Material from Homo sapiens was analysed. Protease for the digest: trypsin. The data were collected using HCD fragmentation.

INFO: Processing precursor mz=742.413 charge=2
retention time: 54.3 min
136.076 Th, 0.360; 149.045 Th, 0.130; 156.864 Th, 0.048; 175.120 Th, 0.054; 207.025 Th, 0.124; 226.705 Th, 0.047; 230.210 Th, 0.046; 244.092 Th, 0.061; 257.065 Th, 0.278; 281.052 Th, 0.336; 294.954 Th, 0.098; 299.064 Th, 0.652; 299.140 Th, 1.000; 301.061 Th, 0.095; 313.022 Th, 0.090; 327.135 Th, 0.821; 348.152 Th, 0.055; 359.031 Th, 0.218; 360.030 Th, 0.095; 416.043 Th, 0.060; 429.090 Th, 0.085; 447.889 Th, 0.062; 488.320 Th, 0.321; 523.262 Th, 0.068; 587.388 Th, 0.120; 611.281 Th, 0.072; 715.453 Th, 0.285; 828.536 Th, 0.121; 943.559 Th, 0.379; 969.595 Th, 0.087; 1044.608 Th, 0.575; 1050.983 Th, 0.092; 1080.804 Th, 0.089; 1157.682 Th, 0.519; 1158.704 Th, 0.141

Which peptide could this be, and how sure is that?
YYLTDLQVSLIR
Probability correct: 0.99

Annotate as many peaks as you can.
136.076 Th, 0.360 immonium Y; 149.045 Th, 0.130 unassigned; 156.864 Th, 0.048 unassigned; 175.120 Th, 0.054 y(1); 207.025 Th, 0.124 unassigned; 226.705 Th, 0.047 unassigned; 230.210 Th, 0.046 unassigned; 244.092 Th, 0.061 unassigned; 257.065 Th, 0.278 unassigned; 281.052 Th, 0.336 unassigned; 294.954 Th, 0.098 unassigned; 299.064 Th, 0.652 unassigned; 299.140 Th, 1.000 a(2); 301.061 Th, 0.095 unassigned; 313.022 Th, 0.090 unassigned; 327.135 Th, 0.821 b(2); 348.152 Th, 0.055 unassigned; 359.031 Th, 0.218 unassigned; 360.030 Th, 0.095 unassigned; 416.043 Th, 0.060 unassigned; 429.090 Th, 0.085 unassigned; 447.889 Th, 0.062 unassigned; 488.320 Th, 0.321 y(4); 523.262 Th, 0.068 b(4)-H2O; 587.388 Th, 0.120 y(5); 611.281 Th, 0.072 unassigned; 715.453 Th, 0.285 y(6); 828.536 Th, 0.121 y(7); 943.559 Th, 0.379 y(8); 969.595 Th, 0.087 unassigned; 1044.608 Th, 0.575 y(9); 1050.983 Th, 0.092 unassigned; 1080.804 Th, 0.089 unassigned; 1157.682 Th, 0.519 y(10); 1158.704 Th, 0.141 unassigned

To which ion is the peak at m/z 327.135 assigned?
The ion observed at m/z 327.135 is b(2). It represents the first 2 residues (YY), charge 1+.